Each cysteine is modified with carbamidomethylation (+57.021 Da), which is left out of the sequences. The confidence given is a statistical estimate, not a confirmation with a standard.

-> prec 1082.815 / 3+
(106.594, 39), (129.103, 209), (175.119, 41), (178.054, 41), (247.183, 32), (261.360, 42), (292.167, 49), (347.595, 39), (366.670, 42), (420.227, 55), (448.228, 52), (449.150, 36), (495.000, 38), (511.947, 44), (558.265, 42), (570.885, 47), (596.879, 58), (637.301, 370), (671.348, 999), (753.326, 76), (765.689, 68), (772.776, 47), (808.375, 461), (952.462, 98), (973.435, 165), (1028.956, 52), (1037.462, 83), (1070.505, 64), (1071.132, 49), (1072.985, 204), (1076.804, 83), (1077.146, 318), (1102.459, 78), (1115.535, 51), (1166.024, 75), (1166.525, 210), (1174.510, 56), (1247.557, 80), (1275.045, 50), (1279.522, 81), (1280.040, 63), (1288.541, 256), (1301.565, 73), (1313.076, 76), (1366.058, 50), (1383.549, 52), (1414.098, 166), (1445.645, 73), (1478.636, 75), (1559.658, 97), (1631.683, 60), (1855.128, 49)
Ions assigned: 175.12 -> y_1; 671.35 -> y_7; 448.23 -> y_9(2+); 952.46 -> y_10; 1115.54 -> y_11; 558.27 -> y_11(2+); 637.30 -> y_13(2+); 1445.65 -> y_15; 808.38 -> y_17(2+); 973.44 -> y_20(2+); 1037.46 -> y_21(2+); 1072.99 -> y_22(2+); 1166.02 -> y_23(2+); 1247.56 -> y_24(2+); 1313.08 -> y_25(2+); 1559.66 -> y_29(2+); 292.17 -> b_2; 420.23 -> b_3; 753.33 -> b_6; 1102.46 -> b_8; 1301.57 -> b_10; 1631.68 -> b_13; 1288.54 -> b_23(2+); 1414.10 -> b_26(2+); 1028.96 -> y_21-NH3(2+); 1279.52 -> b_23-H2O(2+); 1280.04 -> b_23-NH3(2+); 1076.80 -> parent-H2O(3+); 1077.15 -> parent-NH3(3+)
Proposed peptides:
* KYQSDMYWAQSQDGLGDSAYGSHPGPASSR | 99%
Elemental formula: C139H200N40O49S | Calculated monoisotopic mass: 3245.4109 Da | Bond coverage: 18 of 29 | Organism: Homo sapiens | Order taken from the database: S4-D5, S11-D13, G14-L15, G16-D17, S18-A19, S22-H23, P24-P26, A27-S29

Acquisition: The analysed material came from Homo sapiens. The sample: strain: U2OS; material: cells; method: Q Exactive HF. Protease: trypsin. Fragmented using HCD.